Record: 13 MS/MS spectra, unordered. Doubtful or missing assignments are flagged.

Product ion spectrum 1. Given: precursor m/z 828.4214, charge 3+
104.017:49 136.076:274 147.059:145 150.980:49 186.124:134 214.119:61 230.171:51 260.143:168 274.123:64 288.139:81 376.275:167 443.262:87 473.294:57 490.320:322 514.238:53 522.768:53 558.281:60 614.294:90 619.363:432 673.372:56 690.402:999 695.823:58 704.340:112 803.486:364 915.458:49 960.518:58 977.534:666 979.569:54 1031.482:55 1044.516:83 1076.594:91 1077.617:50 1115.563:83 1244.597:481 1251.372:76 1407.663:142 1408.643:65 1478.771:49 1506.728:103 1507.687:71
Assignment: NVDK[TMT6plex]NDEAEYVC[Propionamide]IAENK[TMT6plex]
ID confidence: confident, 99%
Fragment assignments:
690.402	y4
977.534	y6
1244.597	b9
619.363	y3
803.486	y5
490.320	y2
136.076	Y immonium
260.143	internal-C[Propionamide]I-28
376.275	y1
1407.663	b10
186.124	a2
704.340	b10(2+)
1506.728	b11
1076.594	y7
614.294	b9-17(2+)
1044.516	b7
1115.563	b8
288.139	internal-C[Propionamide]I
274.123	internal-VC[Propionamide]
214.119	b2
558.281	b8(2+)
960.518	y6-17
695.823	b10-17(2+)
473.294	y2-17
673.372	y4-17
522.768	b7(2+)
230.171	whole tag

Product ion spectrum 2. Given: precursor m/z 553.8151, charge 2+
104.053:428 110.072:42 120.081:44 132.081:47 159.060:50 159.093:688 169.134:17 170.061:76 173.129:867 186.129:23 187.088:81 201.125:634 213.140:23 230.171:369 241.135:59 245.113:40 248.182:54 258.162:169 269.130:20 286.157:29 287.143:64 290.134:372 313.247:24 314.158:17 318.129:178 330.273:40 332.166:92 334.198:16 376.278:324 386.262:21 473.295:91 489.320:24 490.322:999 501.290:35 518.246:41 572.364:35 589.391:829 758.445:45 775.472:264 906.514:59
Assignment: SLMWVNK[TMT6plex]
ID confidence: confident, 98%
Fragment assignments:
490.322	y2
173.129	a2
589.391	y3
159.093	W immonium
201.125	b2
104.053	M immonium
290.134	internal-MW-28
230.171	whole tag
376.278	y1
775.472	y4
318.129	internal-MW
258.162	internal-WV-28
332.166	b3
473.295	y2-17
906.514	y5
758.445	y4-17
518.246	b4
572.364	y3-17
286.157	internal-WV
314.158	b3-18

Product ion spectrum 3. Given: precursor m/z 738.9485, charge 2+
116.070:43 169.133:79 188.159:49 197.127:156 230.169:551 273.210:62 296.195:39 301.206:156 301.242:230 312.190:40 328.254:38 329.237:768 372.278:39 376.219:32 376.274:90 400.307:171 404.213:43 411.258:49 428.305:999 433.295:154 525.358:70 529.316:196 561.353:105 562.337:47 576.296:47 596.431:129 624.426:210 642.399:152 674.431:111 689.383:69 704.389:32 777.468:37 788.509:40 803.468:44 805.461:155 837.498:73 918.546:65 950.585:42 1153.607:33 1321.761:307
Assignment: [TMT6plex]-C[Propionamide]ATILLQ[Deamidated]GK[TMT6plex]
ID confidence: leaning, 65%
Alternatives: none of these (doubtful, 35%)
Fragment assignments:
230.169	whole tag
433.295	y2
376.274	y1
689.383	b4
562.337	y3
576.296	b3
404.213	b1
788.509	y5
376.219	a1

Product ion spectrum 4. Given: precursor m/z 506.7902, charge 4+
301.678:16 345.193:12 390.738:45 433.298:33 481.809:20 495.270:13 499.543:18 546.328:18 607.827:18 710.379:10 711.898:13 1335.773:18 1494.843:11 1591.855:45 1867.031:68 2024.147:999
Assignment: [TMT6plex]-RSESPFEGK[TMT6plex]N[Deamidated]GK[TMT6plex]
ID confidence: fairly confident, 85%
Alternatives: none of these (doubtful, 15%)
Fragment assignments:
2024.147	prec
1591.855	b10
433.298	y2
481.809	y5(2+)
1335.773	y8
546.328	y6(2+)
301.678	b3(2+)
711.898	y9(2+)
345.193	b4(2+)

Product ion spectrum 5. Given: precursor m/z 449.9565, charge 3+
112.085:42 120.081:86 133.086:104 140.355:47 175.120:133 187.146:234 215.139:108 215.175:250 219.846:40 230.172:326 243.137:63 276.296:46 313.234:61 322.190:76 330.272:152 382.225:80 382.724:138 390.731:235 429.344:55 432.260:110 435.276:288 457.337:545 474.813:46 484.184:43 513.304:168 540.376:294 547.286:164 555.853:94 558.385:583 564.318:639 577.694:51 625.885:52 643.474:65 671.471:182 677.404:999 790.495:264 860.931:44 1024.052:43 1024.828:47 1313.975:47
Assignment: K[TMT6plex]VTILELFR
ID confidence: confident, 98%
Fragment assignments:
677.404	y5
564.318	y4
558.385	b3
457.337	b2
230.172	whole tag
540.376	b3-18
435.276	y3
790.495	y6
187.146	internal-TI-28
671.471	b4
330.272	a1
175.120	y1
215.139	internal-TI
120.081	F immonium
322.190	y2
643.474	a4
243.137	internal-LE
429.344	a2

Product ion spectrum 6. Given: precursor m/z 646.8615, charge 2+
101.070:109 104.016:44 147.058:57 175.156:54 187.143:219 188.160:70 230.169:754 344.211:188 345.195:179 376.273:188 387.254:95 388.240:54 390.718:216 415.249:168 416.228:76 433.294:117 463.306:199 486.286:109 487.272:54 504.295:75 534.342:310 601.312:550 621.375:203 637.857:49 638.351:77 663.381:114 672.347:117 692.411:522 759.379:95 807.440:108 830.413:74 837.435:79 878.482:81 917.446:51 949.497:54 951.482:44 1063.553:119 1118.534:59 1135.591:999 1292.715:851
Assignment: [TMT6plex]-NAAN[Deamidated]ASASK[TMT6plex]
ID confidence: confident, 99%
Fragment assignments:
1292.715	prec
230.169	whole tag
601.312	b4
692.411	y5
534.342	y3
621.375	y4
463.306	y2
376.273	y1
344.211	b1
415.249	b2
672.347	b5
486.286	b3
807.440	y6
759.379	b6
387.254	a2
878.482	y7
638.351	prec-17(2+)
830.413	b7
917.446	b8
637.857	prec-18(2+)

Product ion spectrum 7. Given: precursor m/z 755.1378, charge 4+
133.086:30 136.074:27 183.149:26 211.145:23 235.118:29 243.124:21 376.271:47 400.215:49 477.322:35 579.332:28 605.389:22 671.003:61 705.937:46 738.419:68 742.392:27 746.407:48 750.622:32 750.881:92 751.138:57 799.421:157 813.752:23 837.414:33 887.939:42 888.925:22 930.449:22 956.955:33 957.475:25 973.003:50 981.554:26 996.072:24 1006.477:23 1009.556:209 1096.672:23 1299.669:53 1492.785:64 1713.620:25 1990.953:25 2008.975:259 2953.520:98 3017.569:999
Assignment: [TMT6plex]-SYVYGPIPHTFDRDW[Dioxidation]VAM[Oxidation]QTK[TMT6plex]
ID confidence: leaning, 80%
Alternatives: none of these (doubtful, 20%)
Fragment assignments:
2008.975	y14
1009.556	b7
799.421	b5
750.881	prec-17(4+)
751.138	prec-17(4+) 13C
746.407	b11(2+)
376.271	y1
887.939	y12(2+)
477.322	y2
837.414	y11(2+)
750.622	prec-18(4+)
579.332	b3
742.392	b4
136.074	Y immonium
1990.953	y14-18
813.752	y18(3+)
605.389	y3

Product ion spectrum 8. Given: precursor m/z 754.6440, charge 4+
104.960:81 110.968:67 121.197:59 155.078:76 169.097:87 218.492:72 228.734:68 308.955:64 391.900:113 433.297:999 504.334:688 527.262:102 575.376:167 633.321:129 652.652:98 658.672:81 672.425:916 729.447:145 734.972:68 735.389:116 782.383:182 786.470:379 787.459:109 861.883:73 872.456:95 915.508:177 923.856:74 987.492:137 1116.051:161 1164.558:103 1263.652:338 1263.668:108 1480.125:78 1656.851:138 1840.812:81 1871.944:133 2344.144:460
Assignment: NEGHEEK[TMT6plex]PLPPAQSQTQEGGPAAGK[TMT6plex]
ID confidence: confident, 99%
Fragment assignments:
433.297	y2
672.425	y5
504.334	y3
2344.144	b20
786.470	y7
1263.652	b9
915.508	y8
575.376	y4
729.447	y6
1656.851	b13
1871.944	b15
735.389	y13-18(2+)
527.262	b7(2+)
872.456	b14(2+)
169.097	internal-PA

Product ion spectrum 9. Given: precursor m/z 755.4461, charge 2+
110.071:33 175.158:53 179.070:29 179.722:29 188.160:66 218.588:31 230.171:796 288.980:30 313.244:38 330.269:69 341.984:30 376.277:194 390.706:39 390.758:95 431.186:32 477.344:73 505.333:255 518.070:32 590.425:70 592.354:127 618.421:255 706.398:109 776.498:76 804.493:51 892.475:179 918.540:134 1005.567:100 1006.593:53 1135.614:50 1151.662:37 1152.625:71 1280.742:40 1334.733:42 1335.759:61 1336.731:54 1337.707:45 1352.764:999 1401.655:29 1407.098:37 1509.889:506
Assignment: K[TMT6plex]FIWNSEK[TMT6plex]
ID confidence: fairly confident, 95%
Fragment assignments:
230.171	whole tag
1509.889	prec
505.333	b2
618.421	b3
376.277	y1
892.475	y5
918.540	b5
592.354	y3
706.398	y4
1005.567	b6
776.498	a4
477.344	a2
1152.625	y7
590.425	a3
330.269	a1
804.493	b4
1135.614	y7-17

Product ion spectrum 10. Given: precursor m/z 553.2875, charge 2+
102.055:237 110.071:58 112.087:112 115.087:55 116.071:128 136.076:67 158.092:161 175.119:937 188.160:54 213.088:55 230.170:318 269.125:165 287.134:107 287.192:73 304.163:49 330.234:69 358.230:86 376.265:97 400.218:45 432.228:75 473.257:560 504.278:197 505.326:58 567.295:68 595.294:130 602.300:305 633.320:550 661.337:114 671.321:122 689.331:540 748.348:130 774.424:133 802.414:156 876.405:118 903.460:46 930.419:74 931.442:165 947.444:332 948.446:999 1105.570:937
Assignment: [TMT6plex]-GAN[Deamidated]ESLER
ID confidence: confident, 99%
Fragment assignments:
175.119	y1
1105.570	prec
473.257	b3
633.320	y5
689.331	b5
230.170	whole tag
602.300	b4
102.055	E immonium
504.278	y4
158.092	y1-17
802.414	b6
774.424	a6
748.348	y6
671.321	b5-18
661.337	a5
112.087	R-17 immonium
287.134	y2-17
358.230	b2
287.192	b1
330.234	a2
304.163	y2
400.218	y3-17

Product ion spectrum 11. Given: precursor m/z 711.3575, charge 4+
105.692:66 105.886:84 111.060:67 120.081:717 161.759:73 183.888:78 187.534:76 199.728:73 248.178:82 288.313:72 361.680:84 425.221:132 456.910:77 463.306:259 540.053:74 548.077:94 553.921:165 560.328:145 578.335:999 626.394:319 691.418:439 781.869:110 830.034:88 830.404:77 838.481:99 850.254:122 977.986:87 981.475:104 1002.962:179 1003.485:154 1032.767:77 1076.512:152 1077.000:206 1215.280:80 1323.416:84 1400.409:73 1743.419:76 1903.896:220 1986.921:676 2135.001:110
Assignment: [TMT6plex]-FSEHFSIHC[Propionamide]C[Propionamide]PPFTFLN[Deamidated]SK[TMT6plex]
ID confidence: fairly confident, 85%
Alternatives: none of these (doubtful, 15%)
Fragment assignments:
578.335	y3
120.081	F immonium
1986.921	b14-18
691.418	y4
463.306	y2
1903.896	b13
1002.962	b14(2+)
553.921	b11(3+)
1076.512	b15(2+)
560.328	y3-18
781.869	b10(2+)
838.481	y5

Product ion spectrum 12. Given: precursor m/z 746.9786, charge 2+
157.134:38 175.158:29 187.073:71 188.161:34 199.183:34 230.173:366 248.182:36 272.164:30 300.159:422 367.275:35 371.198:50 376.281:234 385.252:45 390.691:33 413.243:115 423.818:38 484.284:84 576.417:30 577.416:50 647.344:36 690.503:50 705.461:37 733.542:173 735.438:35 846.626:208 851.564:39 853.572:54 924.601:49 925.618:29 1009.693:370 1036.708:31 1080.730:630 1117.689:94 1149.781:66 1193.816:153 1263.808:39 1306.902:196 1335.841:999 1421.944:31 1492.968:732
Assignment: ADLIAYLK[TMT6plex]K[TMT6plex]
ID confidence: confident, 99%
Fragment assignments:
1492.968	prec
1080.730	y5
300.159	b3
1009.693	y4
230.173	whole tag
376.281	y1
846.626	y3
1306.902	y7
733.542	y2
1193.816	y6
413.243	b4
1117.689	b8
484.284	b5
187.073	b2
385.252	a4
705.461	internal-AYLK[TMT6plex]
647.344	b6
272.164	a3

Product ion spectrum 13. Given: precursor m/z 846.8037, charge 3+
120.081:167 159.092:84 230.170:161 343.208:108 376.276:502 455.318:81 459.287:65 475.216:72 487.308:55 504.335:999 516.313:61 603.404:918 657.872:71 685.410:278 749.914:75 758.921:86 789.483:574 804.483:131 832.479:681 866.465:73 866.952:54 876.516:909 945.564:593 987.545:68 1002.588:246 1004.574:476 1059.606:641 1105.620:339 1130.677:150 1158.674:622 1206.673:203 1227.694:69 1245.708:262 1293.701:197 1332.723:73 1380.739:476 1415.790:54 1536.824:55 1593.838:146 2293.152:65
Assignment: K[TMT6plex]PTEFIGGVSSTTQSWVQK[TMT6plex]
ID confidence: confident, 98%
Fragment assignments:
504.335	y2
603.404	y3
876.516	y5
832.479	b5
1059.606	b8
1158.674	b9
945.564	b6
789.483	y4
376.276	y1
1380.739	y10
1004.574	y6
1105.620	y7
685.410	b4
1245.708	b10
1002.588	b7
1206.673	y8
1293.701	y9
120.081	F immonium
230.170	whole tag
1130.677	a9
1593.838	y13
804.483	a5
343.208	b4(2+)
758.921	b13-18(2+)
159.092	W immonium
455.318	b2
866.465	b15-18(2+)
475.216	internal-PTEF
657.872	b11-18(2+)
1227.694	b10-18
987.545	y6-17
1536.824	y12
487.308	y2-17
866.952	b15-17(2+)

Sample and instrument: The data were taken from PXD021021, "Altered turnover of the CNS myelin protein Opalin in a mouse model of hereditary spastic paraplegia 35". The origin of the sample is Mus musculus. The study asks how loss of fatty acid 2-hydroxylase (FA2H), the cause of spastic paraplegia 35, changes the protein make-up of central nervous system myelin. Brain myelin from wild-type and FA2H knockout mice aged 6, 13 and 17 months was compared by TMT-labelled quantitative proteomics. The proteins were cleaved with trypsin. Recorded on LTQ Orbitrap Velos. Fragment peaks have been charge-reduced to 1+ wherever their charge could be determined.